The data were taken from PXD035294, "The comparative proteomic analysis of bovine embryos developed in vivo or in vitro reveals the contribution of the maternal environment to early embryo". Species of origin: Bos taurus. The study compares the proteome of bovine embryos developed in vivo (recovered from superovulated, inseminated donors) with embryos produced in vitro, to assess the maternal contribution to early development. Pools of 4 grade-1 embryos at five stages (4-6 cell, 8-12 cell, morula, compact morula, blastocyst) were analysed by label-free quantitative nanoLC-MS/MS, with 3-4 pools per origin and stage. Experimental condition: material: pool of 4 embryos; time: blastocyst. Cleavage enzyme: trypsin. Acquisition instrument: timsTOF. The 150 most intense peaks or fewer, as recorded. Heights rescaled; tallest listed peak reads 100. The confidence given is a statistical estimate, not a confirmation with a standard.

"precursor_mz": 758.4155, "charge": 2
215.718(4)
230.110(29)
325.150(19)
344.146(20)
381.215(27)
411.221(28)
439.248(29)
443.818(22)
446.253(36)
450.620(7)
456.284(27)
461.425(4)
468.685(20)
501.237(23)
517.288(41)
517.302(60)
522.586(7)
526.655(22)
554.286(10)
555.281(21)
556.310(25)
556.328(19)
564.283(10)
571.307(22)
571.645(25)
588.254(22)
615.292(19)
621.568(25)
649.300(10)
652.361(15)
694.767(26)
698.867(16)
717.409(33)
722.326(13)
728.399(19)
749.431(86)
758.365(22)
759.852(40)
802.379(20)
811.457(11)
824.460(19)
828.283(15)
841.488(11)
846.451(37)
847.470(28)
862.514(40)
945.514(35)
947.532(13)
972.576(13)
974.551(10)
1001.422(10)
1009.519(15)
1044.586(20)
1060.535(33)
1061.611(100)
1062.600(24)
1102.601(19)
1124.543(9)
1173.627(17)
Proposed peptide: QTLLDVETVALDAK
Conf.: 0.99
Chemical formula: C66H114N16O24
Error: -1.8 ppm
Bonds covered: 8 of 13
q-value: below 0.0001
Measured neutral mass: 1514.816 Da
Order not fixed by the main ion series: Q1-T2, T8-V9, L11-K14
Annotation: 517.30 y5, 846.45 y8, 446.25 y4, 945.51 y9, 1060.54 y10, 717.41 y7, 230.11 b2, 439.25 b4-NH3, 456.28 b4, 571.31 b5, 344.15 internal DVE, 1173.63 y11, 652.36 b6-H2O, 554.29 b5-NH3